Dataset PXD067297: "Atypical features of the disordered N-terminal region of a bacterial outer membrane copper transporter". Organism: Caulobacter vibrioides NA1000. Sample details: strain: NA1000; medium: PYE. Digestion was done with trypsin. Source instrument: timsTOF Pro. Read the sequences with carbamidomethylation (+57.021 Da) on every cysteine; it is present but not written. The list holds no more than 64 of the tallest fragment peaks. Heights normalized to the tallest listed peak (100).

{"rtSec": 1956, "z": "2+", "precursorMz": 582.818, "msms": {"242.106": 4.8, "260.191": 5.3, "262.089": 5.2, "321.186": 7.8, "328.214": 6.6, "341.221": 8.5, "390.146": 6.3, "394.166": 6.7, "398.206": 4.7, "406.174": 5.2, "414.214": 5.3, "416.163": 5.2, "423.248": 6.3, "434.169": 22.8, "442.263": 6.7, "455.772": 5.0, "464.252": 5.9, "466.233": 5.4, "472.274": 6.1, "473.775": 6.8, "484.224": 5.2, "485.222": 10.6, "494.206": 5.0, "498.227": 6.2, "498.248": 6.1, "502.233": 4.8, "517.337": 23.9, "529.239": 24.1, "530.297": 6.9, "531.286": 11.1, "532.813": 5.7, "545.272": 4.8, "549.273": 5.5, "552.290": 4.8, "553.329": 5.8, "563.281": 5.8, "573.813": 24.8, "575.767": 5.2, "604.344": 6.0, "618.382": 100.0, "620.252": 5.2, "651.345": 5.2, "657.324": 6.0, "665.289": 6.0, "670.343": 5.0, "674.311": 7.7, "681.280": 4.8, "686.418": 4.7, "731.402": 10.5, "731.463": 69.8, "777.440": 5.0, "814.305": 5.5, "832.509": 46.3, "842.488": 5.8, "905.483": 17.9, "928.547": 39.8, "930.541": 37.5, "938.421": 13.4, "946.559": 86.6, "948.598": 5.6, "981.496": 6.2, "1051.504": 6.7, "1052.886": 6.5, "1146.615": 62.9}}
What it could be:
1) SMNTLTASVIK	very strong
PTMs: none
Elemental formula: C49H89N13O17S
Calculated monoisotopic mass: 1163.6220 Da
Intensity explained: 53%
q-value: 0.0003
From protein: Multifunctional fatty acid oxidation complex subunit alpha FadJ (CCNA_00074, A0A0H3C4F3)
Protein positions: 24-34
Measured neutral mass: 1163.621 Da
Residues the ladder does not order: S1-M2, A7-K11
Matched peaks:
ion	m/z
a4	406.174
b4-H2O	416.163
b4	434.169
y9 2+	473.775
y5	517.337
b5-H2O	529.239
y10-H2O 2+	530.297
p-H2O 2+	573.813
y6	618.382
y7	731.463
y8	832.509
y9-H2O	928.547
y9	946.559